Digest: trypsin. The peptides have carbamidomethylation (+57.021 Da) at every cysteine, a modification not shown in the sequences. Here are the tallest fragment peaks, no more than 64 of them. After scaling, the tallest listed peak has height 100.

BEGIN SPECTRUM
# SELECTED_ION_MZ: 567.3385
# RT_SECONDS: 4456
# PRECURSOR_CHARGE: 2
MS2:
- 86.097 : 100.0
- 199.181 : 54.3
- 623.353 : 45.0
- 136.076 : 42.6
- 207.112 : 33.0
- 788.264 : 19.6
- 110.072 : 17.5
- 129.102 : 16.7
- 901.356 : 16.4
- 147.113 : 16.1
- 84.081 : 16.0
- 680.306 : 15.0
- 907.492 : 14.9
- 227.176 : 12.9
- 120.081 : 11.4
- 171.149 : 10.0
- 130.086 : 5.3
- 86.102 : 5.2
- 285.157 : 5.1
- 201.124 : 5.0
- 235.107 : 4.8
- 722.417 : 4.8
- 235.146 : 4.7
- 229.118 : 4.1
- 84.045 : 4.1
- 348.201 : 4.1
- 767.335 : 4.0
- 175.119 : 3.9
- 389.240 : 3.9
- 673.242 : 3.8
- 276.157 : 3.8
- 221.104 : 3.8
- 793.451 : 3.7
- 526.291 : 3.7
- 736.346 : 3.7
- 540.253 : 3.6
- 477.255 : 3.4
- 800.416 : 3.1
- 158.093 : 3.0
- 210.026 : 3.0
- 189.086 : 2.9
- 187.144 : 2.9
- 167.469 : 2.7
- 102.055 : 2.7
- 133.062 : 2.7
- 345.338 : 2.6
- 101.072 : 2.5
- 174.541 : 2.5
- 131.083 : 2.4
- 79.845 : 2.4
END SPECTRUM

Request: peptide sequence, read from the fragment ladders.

Taking the precursor at m/z 567.3385 with its charge of 2+, we get a neutral mass of 1132.662 Da.

Reading the y ions from the C-terminus, with water plus a proton (19.018) as the start:
y1 147.113: +128.095 = K
y2 276.157: +129.044 = E
y3 389.240: +113.083 = L/I
y4 526.291: +137.051 = H
y5 623.353: +97.062 = P
y6 722.417: +99.064 = V
y7 793.451: +71.034 = A
y8 907.492: +114.041 = N
Last y ion to whole peptide (MH+): 226.18 = tentatively L/I + L/I

That gives <gap 226.18>NAVPHLEK; these steps do not settle the rest. Any L could be I.

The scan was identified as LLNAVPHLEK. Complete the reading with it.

226.18: LL, 226.168 by calculation
The whole peptide comes to 1132.660 Da, against 1132.662 measured.

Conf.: 99%
Matched peaks: 84.045: immonium E-H2O, 84.081: immonium K-NH3, 86.097: immonium L/I, 102.055: immonium E, 110.072: immonium H, 129.102: y1-H2O, 130.086: y1-NH3, 147.113: y1, 199.181: a2, 227.176: b2, 276.157: y2, 285.157: internal NAV, 348.201: internal PHL, 389.240: y3, 526.291: y4, 623.353: y5, 722.417: y6, 793.451: y7, 907.492: y8